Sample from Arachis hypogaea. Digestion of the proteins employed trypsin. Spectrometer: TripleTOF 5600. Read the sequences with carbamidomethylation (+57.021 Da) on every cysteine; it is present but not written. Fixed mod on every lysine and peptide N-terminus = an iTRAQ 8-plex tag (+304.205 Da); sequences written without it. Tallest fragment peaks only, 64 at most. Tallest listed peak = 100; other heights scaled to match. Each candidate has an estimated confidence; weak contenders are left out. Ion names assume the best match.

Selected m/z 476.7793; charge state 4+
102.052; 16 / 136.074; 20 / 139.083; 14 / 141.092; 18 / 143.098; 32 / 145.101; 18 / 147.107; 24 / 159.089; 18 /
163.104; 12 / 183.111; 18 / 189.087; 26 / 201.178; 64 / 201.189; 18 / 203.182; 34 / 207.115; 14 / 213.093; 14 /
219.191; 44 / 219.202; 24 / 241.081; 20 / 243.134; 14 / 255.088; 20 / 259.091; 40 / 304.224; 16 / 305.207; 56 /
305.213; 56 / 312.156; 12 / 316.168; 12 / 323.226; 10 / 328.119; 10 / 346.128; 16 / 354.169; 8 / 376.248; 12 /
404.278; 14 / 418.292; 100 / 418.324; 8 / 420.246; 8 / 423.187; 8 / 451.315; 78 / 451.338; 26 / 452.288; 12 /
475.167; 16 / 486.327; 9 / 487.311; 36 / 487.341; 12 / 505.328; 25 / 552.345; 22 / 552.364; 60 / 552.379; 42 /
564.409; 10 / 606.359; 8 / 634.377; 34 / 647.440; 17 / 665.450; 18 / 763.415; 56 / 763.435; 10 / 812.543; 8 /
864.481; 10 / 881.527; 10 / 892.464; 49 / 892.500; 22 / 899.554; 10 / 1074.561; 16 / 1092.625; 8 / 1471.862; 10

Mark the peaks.
- b1, 418.292
- y1, 451.315
- y2, 552.364
- tag ion, 305.213
- b4, 763.415
- b5, 892.464
- b2-H2O, 487.311
- b3, 634.377
- b2, 505.328
- y3, 665.450
- y3-H2O, 647.440
- b7-H2O, 1074.561
- SEEE internal, 475.167
- y5-H2O, 881.527
- y5, 899.554

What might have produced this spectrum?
{"ISEEEISFLTK": "99%"}

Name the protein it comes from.
fructokinase (Ahy_A07g032155, A0A445C634), residues 260 to 270; it is shared, with other genes numbering 1.

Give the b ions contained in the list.
b1, b2, b3, b4 and b5.

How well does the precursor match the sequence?
Theory gives m/z 476.7764; the error is then +6.1 ppm.

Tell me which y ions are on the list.
y1, y2, y3 and y5.